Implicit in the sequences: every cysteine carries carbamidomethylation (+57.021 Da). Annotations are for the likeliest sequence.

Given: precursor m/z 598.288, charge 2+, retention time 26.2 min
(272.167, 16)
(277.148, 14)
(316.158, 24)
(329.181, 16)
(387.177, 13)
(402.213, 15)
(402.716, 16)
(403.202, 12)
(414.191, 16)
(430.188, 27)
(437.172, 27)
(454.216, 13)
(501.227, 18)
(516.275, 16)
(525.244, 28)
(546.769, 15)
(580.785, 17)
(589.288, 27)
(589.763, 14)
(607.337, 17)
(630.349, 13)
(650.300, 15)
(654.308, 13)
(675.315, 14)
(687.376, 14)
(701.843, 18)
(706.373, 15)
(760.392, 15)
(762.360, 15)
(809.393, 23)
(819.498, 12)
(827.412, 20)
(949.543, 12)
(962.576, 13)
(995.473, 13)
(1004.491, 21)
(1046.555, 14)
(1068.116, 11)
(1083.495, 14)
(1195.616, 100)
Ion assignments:
| m/z | ion |
|---|---|
| 525.244 | y4 |
| 589.288 | parent-H2O^2+ |
| 809.393 | y8 |
| 454.216 | y3 |
| 995.473 | y10 |
Matches:
  ISDAGVGAAFCK	70%
Observed mass: 1194.561 Da

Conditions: The peptides result from digestion with trypsin.